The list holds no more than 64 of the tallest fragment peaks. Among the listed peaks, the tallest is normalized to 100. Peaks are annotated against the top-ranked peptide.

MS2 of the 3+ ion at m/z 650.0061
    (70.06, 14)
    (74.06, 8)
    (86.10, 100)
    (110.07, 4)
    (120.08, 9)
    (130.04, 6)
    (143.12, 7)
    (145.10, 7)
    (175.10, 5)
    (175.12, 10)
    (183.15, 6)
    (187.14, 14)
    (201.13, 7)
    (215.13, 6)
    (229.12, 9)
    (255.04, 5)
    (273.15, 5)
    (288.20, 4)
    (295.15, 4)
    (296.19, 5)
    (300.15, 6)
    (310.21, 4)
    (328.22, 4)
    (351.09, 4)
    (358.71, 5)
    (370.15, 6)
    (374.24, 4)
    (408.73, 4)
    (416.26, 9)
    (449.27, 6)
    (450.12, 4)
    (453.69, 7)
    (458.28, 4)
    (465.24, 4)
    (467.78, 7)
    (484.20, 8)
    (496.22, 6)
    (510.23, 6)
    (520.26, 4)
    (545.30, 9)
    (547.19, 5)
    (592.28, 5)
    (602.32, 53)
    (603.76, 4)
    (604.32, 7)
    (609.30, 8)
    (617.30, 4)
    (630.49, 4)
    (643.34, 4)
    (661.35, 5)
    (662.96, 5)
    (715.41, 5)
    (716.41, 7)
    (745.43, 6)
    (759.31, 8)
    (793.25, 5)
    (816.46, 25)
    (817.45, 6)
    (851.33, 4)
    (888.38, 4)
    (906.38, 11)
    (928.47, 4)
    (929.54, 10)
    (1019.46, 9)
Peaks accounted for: [(175.12, "y1 +R"), (288.20, "y2 +L"), (416.26, "y3 +Q"), (545.30, "y4 +E"), (273.15, "y4²⁺"), (602.32, "y5 +G"), (715.41, "y6 +L"), (816.46, "y7 +T"), (408.73, "y7²⁺"), (929.54, "y8 +I"), (229.12, "b2 +LD"), (300.15, "b3 +A"), (759.31, "b8"), (906.38, "b9 +F"), (1019.46, "b10 +L"), (484.20, "b5-H2O"), (888.38, "b9-H2O"), (201.13, "a2"), (310.21, "LIT-H2O internal"), (328.22, "LIT internal"), (86.10, "immonium L/I"), (120.08, "immonium F")]
Candidate peptides: {"LDASDAGEFLITLGEQLR": 0.99}
Chemical formula: C85H138N22O30 | Share of listed intensity explained: 57% | Neutral mass: 1946.996 Da | Residues whose order the peaks leave open: L1-D2, S4-E8

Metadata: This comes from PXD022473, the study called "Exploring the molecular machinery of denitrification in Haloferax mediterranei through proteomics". Taxonomy: Haloferax mediterranei ATCC 33500. The sample: strain: R-4 (ATCC 33500); material: membrane fraction (detergent micelles); genotype: wild type; treatment: anaerobic with 50 mM nitrate (denitrifying); time: 6 days anaerobic incubation; medium: 20% salt water with 0.5% yeast extract; extract: Triton X-100 solubilised membrane proteins; method: reversed-phase peptide LC, positive ESI QTOF, Auto MS/MS. Protease: trypsin. For these spectra the fragmentation method was CID.